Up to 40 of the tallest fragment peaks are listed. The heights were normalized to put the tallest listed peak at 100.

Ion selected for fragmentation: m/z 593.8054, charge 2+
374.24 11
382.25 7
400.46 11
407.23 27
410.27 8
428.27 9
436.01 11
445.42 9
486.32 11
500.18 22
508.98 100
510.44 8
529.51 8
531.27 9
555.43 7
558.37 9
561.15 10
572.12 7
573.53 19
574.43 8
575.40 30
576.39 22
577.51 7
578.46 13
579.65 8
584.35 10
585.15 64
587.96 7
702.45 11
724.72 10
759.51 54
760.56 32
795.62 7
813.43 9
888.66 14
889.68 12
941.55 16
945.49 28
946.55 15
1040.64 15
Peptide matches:
1. GLAGEGEQAQVK, 0.99
Modifications: none
Elemental formula: C49H83N15O19
Monoisotopic mass: 1185.5990 Da
Precursor error: -2.3 ppm
Intensity explained: 63%
Bond coverage: 10 of 11
Taxon: Homo sapiens
Observed mass: 1185.596 Da
Residues whose order the peaks leave open: G1-L2
Identified fragments: 374.24 = y3, 410.27 = b5-H2O, 428.27 = b5, 445.42 = y4, 508.98 = y10++, 555.43 = y5-H2O, 573.53 = y5, 574.43 = y5 M+1, 585.15 = p-H2O++, 702.45 = y6, 759.51 = y7, 760.56 = y7 M+1, 795.62 = b9-H2O, 813.43 = b9, 888.66 = y8, 941.55 = b10, 945.49 = y9, 946.55 = y9 M+1, 1040.64 = b11

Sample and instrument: The sample originates from Homo sapiens. The peptides result from digestion with trypsin. Peptides were fragmented with CID and the spectra were recorded on LTQ Orbitrap Velos. Fragment tolerance: 0.5 m/z.